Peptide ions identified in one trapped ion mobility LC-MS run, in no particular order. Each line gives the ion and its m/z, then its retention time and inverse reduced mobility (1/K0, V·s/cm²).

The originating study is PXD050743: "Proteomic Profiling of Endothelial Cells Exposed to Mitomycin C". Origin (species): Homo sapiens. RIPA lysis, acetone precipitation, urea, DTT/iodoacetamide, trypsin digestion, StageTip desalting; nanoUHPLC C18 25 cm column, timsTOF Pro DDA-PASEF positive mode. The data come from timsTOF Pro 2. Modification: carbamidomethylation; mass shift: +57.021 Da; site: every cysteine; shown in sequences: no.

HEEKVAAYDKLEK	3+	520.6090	8.9	0.844
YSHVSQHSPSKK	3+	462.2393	2.6	0.724
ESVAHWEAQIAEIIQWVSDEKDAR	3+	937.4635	62.0	1.124
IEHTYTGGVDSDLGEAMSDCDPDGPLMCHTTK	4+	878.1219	35.4	0.983
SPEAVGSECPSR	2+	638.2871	8.0	0.915
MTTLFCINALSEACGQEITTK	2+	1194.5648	53.9	1.294
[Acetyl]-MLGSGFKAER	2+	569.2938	27.3	0.939
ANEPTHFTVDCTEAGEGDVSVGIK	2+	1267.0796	29.7	1.234
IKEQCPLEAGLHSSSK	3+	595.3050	13.5	0.880
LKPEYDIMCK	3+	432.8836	20.1	0.703
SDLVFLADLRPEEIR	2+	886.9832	52.9	1.162
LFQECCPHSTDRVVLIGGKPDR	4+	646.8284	23.3	0.918
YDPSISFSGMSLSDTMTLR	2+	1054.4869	54.6	1.217
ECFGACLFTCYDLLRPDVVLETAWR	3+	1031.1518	62.1	1.053
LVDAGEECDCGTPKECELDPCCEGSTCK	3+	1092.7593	19.4	1.037
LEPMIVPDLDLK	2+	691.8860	53.5	0.973
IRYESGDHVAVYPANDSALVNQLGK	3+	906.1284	32.9	0.993
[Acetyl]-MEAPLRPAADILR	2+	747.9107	47.5	1.037
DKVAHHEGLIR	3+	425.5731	7.3	0.784
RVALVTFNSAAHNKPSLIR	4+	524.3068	25.7	0.861
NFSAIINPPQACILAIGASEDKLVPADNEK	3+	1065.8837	56.3	1.089
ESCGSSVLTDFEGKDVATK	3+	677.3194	29.0	0.918
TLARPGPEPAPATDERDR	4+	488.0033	10.3	0.821
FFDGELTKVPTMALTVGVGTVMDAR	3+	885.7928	60.7	1.146
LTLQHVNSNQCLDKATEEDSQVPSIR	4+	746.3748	27.0	0.965
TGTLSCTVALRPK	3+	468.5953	18.1	0.792
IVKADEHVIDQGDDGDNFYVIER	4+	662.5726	31.4	0.939
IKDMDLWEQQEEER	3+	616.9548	25.7	0.854
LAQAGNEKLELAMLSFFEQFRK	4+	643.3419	61.0	0.913
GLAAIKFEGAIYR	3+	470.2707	35.9	0.783
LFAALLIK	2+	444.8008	49.6	0.800
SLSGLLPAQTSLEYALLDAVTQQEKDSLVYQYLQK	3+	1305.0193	62.9	1.221
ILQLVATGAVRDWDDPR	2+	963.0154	43.0	1.273
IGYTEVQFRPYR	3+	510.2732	27.6	0.843
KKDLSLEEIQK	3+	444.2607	13.5	0.781
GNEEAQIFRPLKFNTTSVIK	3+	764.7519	42.0	0.963
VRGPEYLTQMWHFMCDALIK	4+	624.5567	61.0	0.857
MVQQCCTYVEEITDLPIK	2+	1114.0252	51.0	1.249
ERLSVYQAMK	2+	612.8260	17.2	0.928
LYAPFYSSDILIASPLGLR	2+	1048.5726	61.7	1.229
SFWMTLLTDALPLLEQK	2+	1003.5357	64.2	1.208
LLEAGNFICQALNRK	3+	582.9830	45.9	0.847
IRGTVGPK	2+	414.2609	6.3	0.812
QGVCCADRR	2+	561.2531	5.5	0.851
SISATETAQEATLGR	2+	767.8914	19.6	1.011
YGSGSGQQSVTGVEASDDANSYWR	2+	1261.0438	27.0	1.250